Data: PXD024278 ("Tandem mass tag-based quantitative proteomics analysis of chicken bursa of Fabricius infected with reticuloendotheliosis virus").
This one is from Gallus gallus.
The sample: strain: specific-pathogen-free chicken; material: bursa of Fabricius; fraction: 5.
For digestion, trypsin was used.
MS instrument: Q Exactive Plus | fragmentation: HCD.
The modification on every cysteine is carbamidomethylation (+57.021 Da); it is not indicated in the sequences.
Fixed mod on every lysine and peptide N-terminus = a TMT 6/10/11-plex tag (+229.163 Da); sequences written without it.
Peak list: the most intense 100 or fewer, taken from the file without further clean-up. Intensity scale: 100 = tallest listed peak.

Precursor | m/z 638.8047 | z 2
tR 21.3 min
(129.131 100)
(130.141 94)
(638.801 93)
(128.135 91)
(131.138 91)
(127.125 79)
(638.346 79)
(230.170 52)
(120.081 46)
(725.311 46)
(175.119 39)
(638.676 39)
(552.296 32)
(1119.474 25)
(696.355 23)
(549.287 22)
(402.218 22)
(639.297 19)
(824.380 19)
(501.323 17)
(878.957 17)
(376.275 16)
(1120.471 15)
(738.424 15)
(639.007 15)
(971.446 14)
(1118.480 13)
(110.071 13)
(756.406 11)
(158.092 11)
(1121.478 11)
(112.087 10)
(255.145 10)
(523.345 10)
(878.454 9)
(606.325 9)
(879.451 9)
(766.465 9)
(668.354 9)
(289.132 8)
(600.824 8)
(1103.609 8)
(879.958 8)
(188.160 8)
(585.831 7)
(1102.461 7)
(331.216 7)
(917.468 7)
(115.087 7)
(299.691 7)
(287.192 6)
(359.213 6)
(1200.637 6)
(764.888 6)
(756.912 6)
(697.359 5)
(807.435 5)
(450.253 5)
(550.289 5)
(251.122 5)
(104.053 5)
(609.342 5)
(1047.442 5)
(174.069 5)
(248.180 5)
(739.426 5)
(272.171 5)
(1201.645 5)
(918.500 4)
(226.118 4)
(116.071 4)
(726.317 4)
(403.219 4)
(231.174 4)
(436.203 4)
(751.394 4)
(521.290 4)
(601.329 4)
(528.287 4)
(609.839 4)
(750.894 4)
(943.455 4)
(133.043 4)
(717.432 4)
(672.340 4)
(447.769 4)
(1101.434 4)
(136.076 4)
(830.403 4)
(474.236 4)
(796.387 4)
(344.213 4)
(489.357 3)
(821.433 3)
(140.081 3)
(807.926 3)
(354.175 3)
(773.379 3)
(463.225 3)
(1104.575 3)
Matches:
#1 GYCDVFMR (99%)
Calculated mass: 1275.5943 Da; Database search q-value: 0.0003; Precursor neutral mass: 1275.595 Da
Labelled peaks:
- 175.119: y1
- 552.296: y4
- 287.192: b1
- 450.253: b2
- 725.311: b4
- 824.380: b5
- 971.446: b6
- 158.092: y1-NH3
- 289.132: y2-NH3
- 436.203: y3-NH3
- 796.387: a5
- 943.455: a6
- 638.801: parent^2
- 104.053: immonium M
- 112.087: immonium R-NH3
- 120.081: immonium F
- 133.043: immonium C(cam)
- 136.076: immonium Y
- 230.170: intact tag
- 127.125: reporter ion
- 128.135: reporter ion
- 129.131: reporter ion
- 130.141: reporter ion
- 131.138: reporter ion
- 231.174: intact tag 13C
- 639.297: parent^2 13C
- 726.317: b4 13C